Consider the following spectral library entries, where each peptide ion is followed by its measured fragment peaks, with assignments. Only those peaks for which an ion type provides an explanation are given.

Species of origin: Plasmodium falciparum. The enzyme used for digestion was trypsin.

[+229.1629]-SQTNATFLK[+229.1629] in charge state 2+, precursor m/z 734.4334
120.081 5 immonium F
230.170 100 intact tag
289.208 3 a1
317.202 12 b1
376.275 36 y1
445.259 8 b2
489.359 9 y2
518.314 3 a3
636.428 8 y3
660.350 8 b4
713.376 3 b5-H2O
725.919 12 parent-NH3^2+
731.385 9 b5
737.476 6 y4
808.515 4 y5
814.427 4 b6-H2O
832.431 9 b6
922.555 4 y6
979.501 7 b7
1023.597 6 y7
1092.585 8 b8
Reliability: 0.99

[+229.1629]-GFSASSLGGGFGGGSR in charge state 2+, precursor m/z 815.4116
112.087 6 immonium R-NH3
120.081 16 immonium F
158.092 10 y1-NH3
175.119 24 y1
230.170 100 intact tag
245.124 6 y2-NH3
259.196 6 a1
287.191 21 b1
302.145 6 y3-NH3
359.166 8 y4-NH3
406.265 14 a2
416.188 7 y5-NH3
434.260 13 b2
493.296 6 a3
521.292 17 b3
564.332 6 a4
592.328 13 b4
679.360 13 b5
734.319 6 y9-NH3
738.397 7 a6
748.383 7 b6-H2O
751.346 14 y9
766.392 17 b6
806.406 28 parent-H2O^2+
864.434 8 y10
879.474 9 b7
936.500 8 b8
951.461 10 y11
993.516 7 b9
1038.494 18 y12
1050.540 12 b10
1109.534 11 y13
1169.608 5 a11
1196.563 20 y14
1197.611 6 b11
1343.628 10 y15
Reliability: 0.99